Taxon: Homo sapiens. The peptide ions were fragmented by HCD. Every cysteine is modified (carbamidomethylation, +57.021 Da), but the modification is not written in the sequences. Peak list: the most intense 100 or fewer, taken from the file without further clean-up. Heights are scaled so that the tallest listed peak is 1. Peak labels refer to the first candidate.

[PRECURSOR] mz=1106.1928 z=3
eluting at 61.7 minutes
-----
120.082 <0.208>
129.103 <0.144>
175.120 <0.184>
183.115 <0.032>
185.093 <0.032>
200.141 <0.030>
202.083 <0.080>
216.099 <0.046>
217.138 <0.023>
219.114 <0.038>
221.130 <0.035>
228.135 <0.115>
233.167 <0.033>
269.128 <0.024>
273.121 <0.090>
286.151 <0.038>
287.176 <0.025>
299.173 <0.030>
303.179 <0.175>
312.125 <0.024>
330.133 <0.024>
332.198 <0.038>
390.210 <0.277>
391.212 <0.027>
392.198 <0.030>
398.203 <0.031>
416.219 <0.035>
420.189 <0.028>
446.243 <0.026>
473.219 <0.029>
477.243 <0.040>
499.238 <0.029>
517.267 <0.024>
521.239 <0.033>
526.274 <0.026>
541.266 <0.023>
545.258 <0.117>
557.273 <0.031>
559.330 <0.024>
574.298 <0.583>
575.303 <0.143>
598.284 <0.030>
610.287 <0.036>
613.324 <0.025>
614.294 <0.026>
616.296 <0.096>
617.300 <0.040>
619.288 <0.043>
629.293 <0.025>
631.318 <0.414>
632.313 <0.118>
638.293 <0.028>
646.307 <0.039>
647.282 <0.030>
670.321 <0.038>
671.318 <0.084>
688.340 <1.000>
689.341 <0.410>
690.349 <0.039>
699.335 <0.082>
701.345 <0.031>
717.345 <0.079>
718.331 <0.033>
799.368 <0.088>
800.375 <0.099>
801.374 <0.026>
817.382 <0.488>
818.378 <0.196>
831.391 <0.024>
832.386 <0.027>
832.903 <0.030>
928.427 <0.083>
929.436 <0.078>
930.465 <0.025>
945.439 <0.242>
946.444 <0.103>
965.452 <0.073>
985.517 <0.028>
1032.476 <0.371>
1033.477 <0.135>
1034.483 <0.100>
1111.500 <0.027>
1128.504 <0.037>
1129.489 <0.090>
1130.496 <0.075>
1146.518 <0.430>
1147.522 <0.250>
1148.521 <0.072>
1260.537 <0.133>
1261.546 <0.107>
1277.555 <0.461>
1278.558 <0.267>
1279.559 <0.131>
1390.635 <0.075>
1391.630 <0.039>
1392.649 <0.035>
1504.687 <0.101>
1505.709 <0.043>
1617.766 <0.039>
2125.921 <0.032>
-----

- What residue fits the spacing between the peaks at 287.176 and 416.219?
  The peaks are 129.043 apart, matching glutamate (E) with residue mass 129.043.

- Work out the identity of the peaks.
  175.120 [y1+ +R], 303.179 [y2+ +Q], 390.210 [y3+ +S], 477.243 [y4+ +S], 574.298 [y5+ +P], 631.318 [y6+ +G], 688.340 [y7+ +G], 817.382 [y8+ +E], 945.439 [y9+ +Q], 473.219 [y9++], 1032.476 [y10+ +S], 1146.518 [y11+ +N], 1277.555 [y12+ +M], 1390.635 [y13+ +I], 1504.687 [y14+ +N], 1617.766 [y15+ +L], 287.176 [b3+ +ASK], 416.219 [b4+ +E], 545.258 [b5+ +E], 616.296 [b6+ +A], 717.345 [b7+ +T], 965.452 [b9+ +TF], 619.288 [b12++ +SNA], 286.151 [y2-NH3+], 557.273 [y5-NH3+], 614.294 [y6-NH3+], 670.321 [y7-H2O+], 671.318 [y7-NH3+], 799.368 [y8-H2O+], 928.427 [y9-NH3+], 1128.504 [y11-H2O+], 1129.489 [y11-NH3+], 1260.537 [y12-NH3+], 398.203 [b4-H2O+], 598.284 [b6-H2O+], 699.335 [b7-H2O+], 800.375 [b8-H2O+], 610.287 [b12-H2O++], 517.267 [a5+], 185.093 [internal PS], 200.141 [internal LN-CO], 202.083 [internal SN], 216.099 [internal SQ], 219.114 [internal FA], 228.135 [internal LN], 273.121 [internal SNA], 299.173 [internal ALN], 330.133 [internal EEA], 332.198 [internal LFA], 392.198 [internal MLF], 420.189 [internal FSNA], 446.243 [internal FALN], 120.082 [Imm-F], 391.212 [y3+ M+1], 575.303 [y5+ M+1], 617.300 [b6+ M+1], 689.341 [y7+ M+1], 690.349 [y7+ M+2], 801.374 [b8-H2O+ M+1], 818.378 [y8+ M+1], 929.436 [y9-NH3+ M+1], 946.444 [y9+ M+1], 1033.477 [y10+ M+1], 1034.483 [y10+ M+2], 1130.496 [y11-NH3+ M+1], 1147.522 [y11+ M+1], 1148.521 [y11+ M+2], 1261.546 [y12-NH3+ M+1], 1278.558 [y12+ M+1], 1279.559 [y12+ M+2], 1391.630 [y13+ M+1]

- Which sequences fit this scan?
  ASKEEATTFSNAMLFALNIMNSQEGGPSSQR, secure

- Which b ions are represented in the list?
  b3, b4, b5, b6, b7, b9 and b12.

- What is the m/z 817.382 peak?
  The peak at m/z 817.382 is the ion y8+, which here means the last 8 residues (EGGPSSQR), charge 1+.

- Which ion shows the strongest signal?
  m/z 688.340 is due to y7+, that is, the last 7 residues (GGPSSQR), charge 1+.

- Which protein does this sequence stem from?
  Ena/VASP-like protein (EVL, Q9UI08), residues 93 to 123.